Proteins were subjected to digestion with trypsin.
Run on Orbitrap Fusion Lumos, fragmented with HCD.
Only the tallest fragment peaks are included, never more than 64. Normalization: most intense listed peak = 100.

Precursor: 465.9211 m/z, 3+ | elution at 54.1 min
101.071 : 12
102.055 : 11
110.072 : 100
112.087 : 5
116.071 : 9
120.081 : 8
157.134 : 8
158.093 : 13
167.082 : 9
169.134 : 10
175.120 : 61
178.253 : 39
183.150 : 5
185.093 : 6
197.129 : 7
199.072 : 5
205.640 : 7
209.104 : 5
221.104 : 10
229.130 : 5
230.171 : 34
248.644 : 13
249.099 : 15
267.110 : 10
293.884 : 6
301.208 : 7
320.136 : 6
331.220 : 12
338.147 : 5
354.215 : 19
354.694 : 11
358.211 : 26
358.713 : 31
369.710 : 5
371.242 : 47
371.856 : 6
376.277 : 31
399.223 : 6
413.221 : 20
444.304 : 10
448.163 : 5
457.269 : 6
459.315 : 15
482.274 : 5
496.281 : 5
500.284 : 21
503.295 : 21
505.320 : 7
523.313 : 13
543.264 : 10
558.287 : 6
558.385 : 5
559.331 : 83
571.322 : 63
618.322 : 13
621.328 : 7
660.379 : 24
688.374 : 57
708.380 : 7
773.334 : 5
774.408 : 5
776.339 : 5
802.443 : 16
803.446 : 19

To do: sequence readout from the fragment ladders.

A precursor at m/z 465.9211 with charge 3+ means a neutral mass of 1394.741 Da.

y series, read from the C-terminus, beginning at water plus a proton (19.018):
y1 175.120: +156.102 = R
y3 371.242: +196.122 = perhaps P + V (order unknown)
y4 500.284: +129.042 = E
y5 571.322: +71.038 = A
y6 708.380: +137.058 = H
Beyond the last y ion, up to the whole peptide (MH+): 687.37 = a gap of unknown composition

The b ions, taken from the N-terminus, build up from a proton (1.007):
b1 331.220: +330.213 = T with the terminal +229.16
b2 444.304: +113.084 = L/I
b3 559.331: +115.027 = D
b4 688.374: +129.043 = E

Combined: [TMT6plex]-TLDEHAE(196.122 Da)R. These steps give only the mass of each gap. I and L are not distinguished.

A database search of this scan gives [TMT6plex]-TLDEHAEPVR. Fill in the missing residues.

PV weighs 196.121, for the gap of 196.122.
Whole peptide: calculated 1394.736 Da, measured 1394.741.

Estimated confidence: 99%
Fragment annotation: y1 at 175.12 | y3 at 371.24 | y4 at 500.28 | y5 at 571.32 | y6 at 708.38 | y6++ at 354.69 | b1 at 331.22 | b2 at 444.30 | b3 at 559.33 | b4 at 688.37 | b5++ at 413.22 | y1-NH3 at 158.09 | y3-NH3 at 354.22 | y4-H2O at 482.27 | a4 at 660.38 | int(PV-CO) at 169.13 | int(PV) at 197.13 | int(HA) at 209.10 | int(EH-H2O) at 249.10 | int(EH) at 267.11 | int(EHA-H2O) at 320.14 | int(EHA) at 338.15 | immonium E at 102.06 | immonium H at 110.07 | immonium R-NH3 at 112.09 | whole tag at 230.17